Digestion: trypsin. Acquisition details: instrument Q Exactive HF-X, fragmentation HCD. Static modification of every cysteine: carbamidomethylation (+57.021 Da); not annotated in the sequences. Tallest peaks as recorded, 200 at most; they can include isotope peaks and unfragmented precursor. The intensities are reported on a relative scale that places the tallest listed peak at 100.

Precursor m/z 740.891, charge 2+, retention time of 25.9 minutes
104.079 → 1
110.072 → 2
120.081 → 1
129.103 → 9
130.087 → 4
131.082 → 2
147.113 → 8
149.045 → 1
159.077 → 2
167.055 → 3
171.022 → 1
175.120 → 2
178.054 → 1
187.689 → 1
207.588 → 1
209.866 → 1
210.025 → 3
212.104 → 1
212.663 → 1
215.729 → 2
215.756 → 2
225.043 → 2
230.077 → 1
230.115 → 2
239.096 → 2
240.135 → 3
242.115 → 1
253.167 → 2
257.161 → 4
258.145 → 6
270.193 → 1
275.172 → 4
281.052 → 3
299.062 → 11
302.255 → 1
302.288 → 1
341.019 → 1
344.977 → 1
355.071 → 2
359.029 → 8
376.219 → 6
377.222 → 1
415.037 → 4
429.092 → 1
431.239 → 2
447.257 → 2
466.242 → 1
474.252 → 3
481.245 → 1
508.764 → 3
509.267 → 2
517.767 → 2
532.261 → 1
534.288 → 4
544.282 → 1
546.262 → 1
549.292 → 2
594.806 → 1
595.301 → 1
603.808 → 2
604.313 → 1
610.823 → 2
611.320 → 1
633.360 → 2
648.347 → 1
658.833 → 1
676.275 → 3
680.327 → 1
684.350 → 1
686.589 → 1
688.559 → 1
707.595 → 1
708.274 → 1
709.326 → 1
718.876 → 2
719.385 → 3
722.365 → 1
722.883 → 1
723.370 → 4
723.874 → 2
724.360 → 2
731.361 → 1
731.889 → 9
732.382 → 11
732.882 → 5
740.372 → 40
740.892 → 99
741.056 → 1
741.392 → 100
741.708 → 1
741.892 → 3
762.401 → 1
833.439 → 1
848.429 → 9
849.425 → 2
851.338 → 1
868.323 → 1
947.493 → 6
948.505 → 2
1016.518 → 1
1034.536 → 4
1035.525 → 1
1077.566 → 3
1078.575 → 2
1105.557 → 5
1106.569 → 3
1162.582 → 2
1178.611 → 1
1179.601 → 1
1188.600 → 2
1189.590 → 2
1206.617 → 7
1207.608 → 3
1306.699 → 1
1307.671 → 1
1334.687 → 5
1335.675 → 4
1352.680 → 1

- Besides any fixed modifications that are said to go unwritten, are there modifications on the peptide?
  No modification to report.

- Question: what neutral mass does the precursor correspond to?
  Neutral mass: 1479.767 Da; formula: (m/z − 1.00728) × 2.

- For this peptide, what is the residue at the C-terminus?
  Lysine, i.e. K.

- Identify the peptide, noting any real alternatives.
  IRQSYAEVSATQK
Assignment confidence: very high, 99%

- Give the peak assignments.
  741.392 -> precursor(2+) 13C, 740.892 -> precursor(2+), 732.382 -> precursor-NH3(2+), 129.103 -> y1-H2O, 848.429 -> b7, 731.889 -> precursor-H2O(2+), 147.113 -> y1, 1206.617 -> b11, 947.493 -> b8, 376.219 -> y3, 258.145 -> y2-NH3, 1105.557 -> b10, 732.882 -> precursor-NH3(2+) 13C, 1334.687 -> b12, 275.172 -> y2, 534.288 -> y5, 257.161 -> y2-H2O, 1034.536 -> b9, 130.087 -> y1-NH3, 508.764 -> b9-H2O(2+), 1106.569 -> b10 13C, 1077.566 -> a10, 741.892 -> precursor(2+) 13C2, 719.385 -> b6, 474.252 -> b8(2+), 230.115 -> int(TQ), 849.425 -> b7 13C, 948.505 -> b8 13C, 1188.600 -> b11-H2O, 603.808 -> b11(2+), 633.360 -> y6, 131.082 -> int(SA-CO), 447.257 -> y4, 159.077 -> int(SA), 253.167 -> b2-NH3, 509.267 -> b9-H2O(2+) 13C, 517.767 -> b9(2+), 1078.575 -> a10 13C, 648.347 -> b5, 270.193 -> b2, 1016.518 -> b9-H2O, 658.833 -> b12-H2O(2+), 684.350 -> y12(2+), 544.282 -> b10-H2O(2+), 377.222 -> y3 13C, 595.301 -> b11-NH3(2+), 762.401 -> y7, 833.439 -> y8, 212.104 -> int(TQ-H2O), 594.806 -> b11-H2O(2+), 604.313 -> b11(2+) 13C